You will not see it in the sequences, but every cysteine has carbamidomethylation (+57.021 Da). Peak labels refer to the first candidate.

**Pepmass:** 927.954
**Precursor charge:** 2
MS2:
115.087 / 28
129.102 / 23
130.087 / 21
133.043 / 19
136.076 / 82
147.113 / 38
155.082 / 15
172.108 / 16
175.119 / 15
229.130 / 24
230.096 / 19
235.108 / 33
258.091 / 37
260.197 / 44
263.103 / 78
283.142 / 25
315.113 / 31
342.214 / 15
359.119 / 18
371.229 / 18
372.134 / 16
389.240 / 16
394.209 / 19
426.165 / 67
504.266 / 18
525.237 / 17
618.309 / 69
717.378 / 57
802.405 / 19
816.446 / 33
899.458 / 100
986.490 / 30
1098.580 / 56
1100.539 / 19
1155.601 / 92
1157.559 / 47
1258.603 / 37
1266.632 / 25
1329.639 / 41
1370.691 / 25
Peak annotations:
* 147.113 = y1
* 260.197 = y2
* 389.240 = y3
* 504.266 = y4
* 618.309 = y5
* 717.378 = y6
* 816.446 = y7
* 1098.580 = y10
* 1155.601 = y11
* 1370.691 = y13
* 129.102 = y1-18
* 130.087 = y1-17
* 371.229 = y3-18
* 1266.632 = y12-17
* 283.142 = int. QGP
* 315.113 = int. GPC
* 359.119 = int. NDE
* 372.134 = int. GGPC
* 133.043 = imm(C(cam))
Candidates, best first:
  LGGPCSQGPGQVVNDELK: almost certain, 99%
Calculated mass: 1853.8942 Da
Intensity explained: 46%
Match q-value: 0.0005
Cleavage: one end was not made by the enzyme
Stretches of unproven order: L1-C5, S6-Q7, P9-Q11

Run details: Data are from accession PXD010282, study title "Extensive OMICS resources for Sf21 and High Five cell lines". Species in the dataset: Spodoptera frugiperda and Trichoplusia ni. Proteins were proteolysed with trypsin. Fragment peaks have been charge-reduced to 1+ wherever their charge could be determined.